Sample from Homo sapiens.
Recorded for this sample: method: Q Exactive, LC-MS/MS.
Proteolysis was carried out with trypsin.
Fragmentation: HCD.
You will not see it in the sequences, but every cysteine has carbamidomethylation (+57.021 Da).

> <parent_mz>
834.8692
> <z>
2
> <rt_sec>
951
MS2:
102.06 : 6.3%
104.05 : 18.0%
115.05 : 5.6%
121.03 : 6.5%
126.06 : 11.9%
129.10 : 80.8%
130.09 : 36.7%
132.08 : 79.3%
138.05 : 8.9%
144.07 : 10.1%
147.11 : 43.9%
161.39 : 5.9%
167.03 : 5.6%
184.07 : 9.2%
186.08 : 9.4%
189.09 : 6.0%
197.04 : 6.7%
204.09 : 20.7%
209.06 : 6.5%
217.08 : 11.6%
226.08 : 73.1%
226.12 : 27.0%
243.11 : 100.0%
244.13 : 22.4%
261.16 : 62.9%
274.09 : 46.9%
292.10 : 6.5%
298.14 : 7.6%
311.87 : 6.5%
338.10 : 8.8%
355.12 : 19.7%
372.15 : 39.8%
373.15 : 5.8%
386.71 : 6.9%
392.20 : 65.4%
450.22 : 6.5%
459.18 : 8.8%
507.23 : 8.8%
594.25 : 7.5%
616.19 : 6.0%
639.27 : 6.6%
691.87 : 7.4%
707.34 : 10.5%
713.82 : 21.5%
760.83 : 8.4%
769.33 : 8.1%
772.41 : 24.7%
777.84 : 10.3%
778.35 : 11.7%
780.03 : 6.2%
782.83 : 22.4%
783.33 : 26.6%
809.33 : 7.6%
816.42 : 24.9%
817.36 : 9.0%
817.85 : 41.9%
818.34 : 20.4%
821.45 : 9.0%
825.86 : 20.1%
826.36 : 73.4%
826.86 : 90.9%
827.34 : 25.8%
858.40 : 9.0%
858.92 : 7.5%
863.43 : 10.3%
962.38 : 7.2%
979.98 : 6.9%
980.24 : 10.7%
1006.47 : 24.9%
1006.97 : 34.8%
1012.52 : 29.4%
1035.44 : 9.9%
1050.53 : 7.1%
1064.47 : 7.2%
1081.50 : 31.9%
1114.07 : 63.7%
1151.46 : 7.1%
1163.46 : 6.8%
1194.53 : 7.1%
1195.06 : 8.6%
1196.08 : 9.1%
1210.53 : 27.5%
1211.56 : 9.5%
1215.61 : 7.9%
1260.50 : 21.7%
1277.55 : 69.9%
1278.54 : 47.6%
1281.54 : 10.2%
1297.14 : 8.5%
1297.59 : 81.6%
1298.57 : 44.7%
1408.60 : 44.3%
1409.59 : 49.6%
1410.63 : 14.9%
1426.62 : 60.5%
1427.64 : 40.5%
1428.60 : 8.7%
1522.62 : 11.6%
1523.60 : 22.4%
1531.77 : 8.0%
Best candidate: NQESESMRLSDMNK (99%)
Formula: C64H109N21O27S2 | Share of listed intensity explained: 54% | Bonds covered: 12 of 13 | Species: Homo sapiens | Measured neutral mass: 1667.724 Da
Labelled peaks:
* 102.06 = Imm-E
* 104.05 = Imm-M
* 129.10 = y(1)-H2O
* 130.09 = y(1)-NH3
* 147.11 = y(1)
* 189.09 = int. ES-CO
* 217.08 = int. ES
* 226.08 = b(2)-NH3
* 243.11 = b(2)
* 244.13 = y(2)-NH3
* 261.16 = y(2)
* 355.12 = b(3)-NH3
* 372.15 = b(3)
* 392.20 = y(3)
* 459.18 = b(4)
* 507.23 = y(4)
* 594.25 = y(5)
* 639.27 = b(11)++
* 707.34 = y(6)
* 713.82 = y(12)++
* 769.33 = y(13)-NH3++
* 777.84 = y(13)++
* 825.86 = prec-H2O++
* 826.36 = prec-NH3++
* 826.86 = prec-NH3++ isotope
* 863.43 = y(7)
* 962.38 = b(8)
* 1064.47 = y(9)-NH3
* 1081.50 = y(9)
* 1260.50 = b(11)-NH3
* 1277.55 = b(11)
* 1297.59 = y(11)
* 1408.60 = b(12)
* 1409.59 = y(12)-NH3
* 1426.62 = y(12)
* 1522.62 = b(13)